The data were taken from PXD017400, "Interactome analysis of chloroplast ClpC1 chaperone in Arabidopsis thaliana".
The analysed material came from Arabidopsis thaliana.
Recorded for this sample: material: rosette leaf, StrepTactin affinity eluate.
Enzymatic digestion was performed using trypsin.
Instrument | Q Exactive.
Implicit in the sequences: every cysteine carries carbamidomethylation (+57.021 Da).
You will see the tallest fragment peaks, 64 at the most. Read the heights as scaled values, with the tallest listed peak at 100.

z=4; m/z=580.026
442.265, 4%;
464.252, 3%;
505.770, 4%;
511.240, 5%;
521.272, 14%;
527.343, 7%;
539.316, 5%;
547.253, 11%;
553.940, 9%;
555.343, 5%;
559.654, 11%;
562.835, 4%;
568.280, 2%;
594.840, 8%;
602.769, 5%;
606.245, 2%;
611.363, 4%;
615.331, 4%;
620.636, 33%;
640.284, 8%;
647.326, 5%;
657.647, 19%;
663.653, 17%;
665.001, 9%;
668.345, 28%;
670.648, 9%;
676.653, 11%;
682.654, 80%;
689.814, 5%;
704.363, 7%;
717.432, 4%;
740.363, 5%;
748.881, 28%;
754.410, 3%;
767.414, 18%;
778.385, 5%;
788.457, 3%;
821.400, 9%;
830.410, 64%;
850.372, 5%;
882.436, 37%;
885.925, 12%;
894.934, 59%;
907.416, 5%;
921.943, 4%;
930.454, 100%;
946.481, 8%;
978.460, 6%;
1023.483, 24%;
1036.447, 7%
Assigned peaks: y4 = 464.252; y5 +G = 521.272; y6 +F = 668.345; y7 +V = 767.414; y8 +D = 882.436; y9^2 +K = 505.770; y14^2 = 748.881; y15^2 +Y = 830.410; y15^3 = 553.940; y16^2 +E = 894.934; y17^2 +A = 930.454; y17^3 = 620.636; y18^3 +E = 663.653; y19^2 +G = 1023.483; y19^3 = 682.654; y14-17^2 = 740.363; y15-18^2 = 821.400; y16-18^2 = 885.925; y17-17^2 = 921.943
Suggested sequence: GDVGEAEYGRGSEKDVFGYGPK (secure)
Mods: none; Elemental formula: C101H149N27O36; Share of listed intensity explained: 74%; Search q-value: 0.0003; Observed mass: 2316.075 Da; Order not shown by the fragments: G1-V3, G9-E13, Y19-K22